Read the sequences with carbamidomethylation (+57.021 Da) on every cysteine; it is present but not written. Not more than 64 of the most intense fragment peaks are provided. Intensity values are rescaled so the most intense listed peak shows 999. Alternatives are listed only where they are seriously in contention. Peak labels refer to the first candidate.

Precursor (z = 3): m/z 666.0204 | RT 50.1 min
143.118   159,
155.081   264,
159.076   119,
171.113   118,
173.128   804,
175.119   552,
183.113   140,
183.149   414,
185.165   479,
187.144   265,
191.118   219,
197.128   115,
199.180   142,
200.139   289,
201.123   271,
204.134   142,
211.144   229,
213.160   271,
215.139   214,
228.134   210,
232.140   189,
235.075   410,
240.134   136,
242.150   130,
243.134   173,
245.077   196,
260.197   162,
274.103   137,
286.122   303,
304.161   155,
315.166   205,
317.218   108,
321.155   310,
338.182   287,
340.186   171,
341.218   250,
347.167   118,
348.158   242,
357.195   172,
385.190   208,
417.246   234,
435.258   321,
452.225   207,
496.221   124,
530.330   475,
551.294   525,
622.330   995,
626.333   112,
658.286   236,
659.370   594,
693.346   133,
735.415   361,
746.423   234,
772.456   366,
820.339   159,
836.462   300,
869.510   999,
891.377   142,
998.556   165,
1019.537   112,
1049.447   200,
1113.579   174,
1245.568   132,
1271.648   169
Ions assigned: y1 +R (175.119); y2 +E (304.161); y3 +I (417.246); y4 +L (530.330); y5 +E (659.370); y6 +L (772.456); y7 +P (869.510); y7²⁺ (435.258); y8 +E (998.556); y9 +D (1113.579); y11 +SA (1271.648); b2 +VI (213.160); b3 +Q (341.218); b6 +PGM (626.333); a2 (185.165); internal SAD (274.103); internal PGM (286.122); internal EPL (340.186); internal PGMV (385.190)
Sequence: VIQPGMVSADEPLELIER
Assignment confidence: 99%
Other contenders: nothing close
PTMs: none; Chemical formula: C87H146N22O29S; Explained intensity: 36%; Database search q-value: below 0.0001; Measured neutral mass: 1995.039 Da
Apparently also in the isolation window: AFYDHWATGLTLAVNYR, 3+, precursor 666.67. Ions: y2 (338.182); y3 (452.225); y4 (551.294); y5 (622.330); y6 (735.415); b6 (820.339); y7 (836.462); b7 (891.377); b9 (1049.447)

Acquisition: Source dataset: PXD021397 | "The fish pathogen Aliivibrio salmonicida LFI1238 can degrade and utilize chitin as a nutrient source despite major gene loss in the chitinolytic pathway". Source species: Aliivibrio salmonicida LFI1238. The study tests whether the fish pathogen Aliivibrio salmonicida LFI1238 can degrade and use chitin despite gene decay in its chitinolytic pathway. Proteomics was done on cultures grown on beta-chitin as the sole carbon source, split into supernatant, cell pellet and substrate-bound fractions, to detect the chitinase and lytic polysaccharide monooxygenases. Conditions of this sample: strain: LFI1238; medium: minimal medium with 1% beta-chitin as sole carbon source; time: mid-exponential phase. The digesting enzyme was trypsin. Instrument used: Q Exactive. Fragmentation used: HCD.